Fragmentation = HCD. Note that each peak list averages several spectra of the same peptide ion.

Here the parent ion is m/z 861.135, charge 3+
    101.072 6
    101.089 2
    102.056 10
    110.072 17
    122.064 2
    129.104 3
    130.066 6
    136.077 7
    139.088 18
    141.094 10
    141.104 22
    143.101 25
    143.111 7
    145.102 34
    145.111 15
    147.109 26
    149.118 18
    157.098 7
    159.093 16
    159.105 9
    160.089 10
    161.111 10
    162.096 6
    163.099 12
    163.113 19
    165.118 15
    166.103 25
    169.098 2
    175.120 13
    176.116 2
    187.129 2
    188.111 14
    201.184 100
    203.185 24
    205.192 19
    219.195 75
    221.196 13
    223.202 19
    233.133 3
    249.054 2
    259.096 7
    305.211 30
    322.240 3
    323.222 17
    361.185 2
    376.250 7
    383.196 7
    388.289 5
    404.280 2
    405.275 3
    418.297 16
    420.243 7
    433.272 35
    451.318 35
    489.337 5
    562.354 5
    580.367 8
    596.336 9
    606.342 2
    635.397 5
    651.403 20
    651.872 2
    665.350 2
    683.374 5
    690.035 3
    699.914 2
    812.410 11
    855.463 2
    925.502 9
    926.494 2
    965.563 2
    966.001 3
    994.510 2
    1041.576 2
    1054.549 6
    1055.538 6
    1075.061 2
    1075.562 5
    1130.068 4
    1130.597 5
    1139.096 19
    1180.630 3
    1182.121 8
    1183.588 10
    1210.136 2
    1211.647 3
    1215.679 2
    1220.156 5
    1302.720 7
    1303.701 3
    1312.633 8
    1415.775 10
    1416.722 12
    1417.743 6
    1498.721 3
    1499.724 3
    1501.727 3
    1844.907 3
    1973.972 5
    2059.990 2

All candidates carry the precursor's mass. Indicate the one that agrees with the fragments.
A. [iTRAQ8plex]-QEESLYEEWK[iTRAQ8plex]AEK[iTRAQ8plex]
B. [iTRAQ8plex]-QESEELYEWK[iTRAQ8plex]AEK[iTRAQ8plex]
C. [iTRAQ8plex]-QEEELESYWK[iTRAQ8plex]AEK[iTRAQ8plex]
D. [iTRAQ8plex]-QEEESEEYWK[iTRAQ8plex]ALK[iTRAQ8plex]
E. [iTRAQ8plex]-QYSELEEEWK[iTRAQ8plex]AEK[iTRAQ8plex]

Choice E ([iTRAQ8plex]-QYSELEEEWK[iTRAQ8plex]AEK[iTRAQ8plex]).

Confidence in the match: 99%
Marked peaks: 101.072 imm Q, 102.056 imm E, 136.077 imm Y, 159.093 imm W, 305.211 intact tag, 405.275 a(1), 433.272 b(1), 451.318 y(1), 562.354 y(2)-H2O, 580.367 y(2), 596.336 b(2), 635.397 y(5)^2, 651.403 y(3), 665.350 b(3)-H2O, 683.374 b(3), 699.914 y(6)^2, 812.410 b(4), 855.463 prec-NH3^3, 925.502 b(5), 926.494 b(5) M+1, 966.001 b(10)^2, 1054.549 b(6), 1055.538 b(6) M+1, 1075.061 y(12)^2, 1075.562 y(12)^2 M+1, 1183.588 b(7), 1312.633 b(8), 1498.721 b(9), 1499.724 b(9) M+1